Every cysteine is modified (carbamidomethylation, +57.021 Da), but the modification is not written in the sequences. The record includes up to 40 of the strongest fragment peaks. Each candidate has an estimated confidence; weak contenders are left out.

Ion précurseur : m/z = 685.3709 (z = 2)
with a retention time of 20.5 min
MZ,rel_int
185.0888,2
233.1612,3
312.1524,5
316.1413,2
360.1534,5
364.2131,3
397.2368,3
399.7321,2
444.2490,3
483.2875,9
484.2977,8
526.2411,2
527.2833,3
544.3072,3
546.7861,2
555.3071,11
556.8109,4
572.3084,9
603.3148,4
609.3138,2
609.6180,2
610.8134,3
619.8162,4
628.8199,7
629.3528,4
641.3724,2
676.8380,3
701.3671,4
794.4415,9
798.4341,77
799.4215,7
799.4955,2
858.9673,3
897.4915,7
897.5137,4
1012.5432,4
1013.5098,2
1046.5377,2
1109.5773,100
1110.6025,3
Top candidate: IFPDVPVTGKPAE (near certain)
Mods: none | Formula: C64H100N14O19 | Share of listed intensity explained: 65% | Backbone bonds with an ion: 6 of 12 | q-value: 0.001 | Source protein: Large ribosomal subunit protein uL16 (rplP, Q9A8U6) | Residues: 68-80 | Organism: Caulobacter vibrioides | Cleavage: one end was not made by the enzyme | Order taken from the database: P6-G9, K10-E13
Identified fragments:
  1109.5773 y11
  798.4341 y8
  572.3084 b5
  628.8199 y12^2
  360.1534 internal FPD
  619.8162 y12-H2O^2
  897.5137 y9
  1012.5432 y10
  444.2490 y4
  233.1612 a2
  546.7861 y11-NH3^2

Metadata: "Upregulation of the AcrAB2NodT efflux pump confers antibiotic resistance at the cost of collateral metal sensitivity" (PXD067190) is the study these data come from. Biological source: Caulobacter vibrioides. Protease used: trypsin. Spectra were acquired on timsTOF Pro.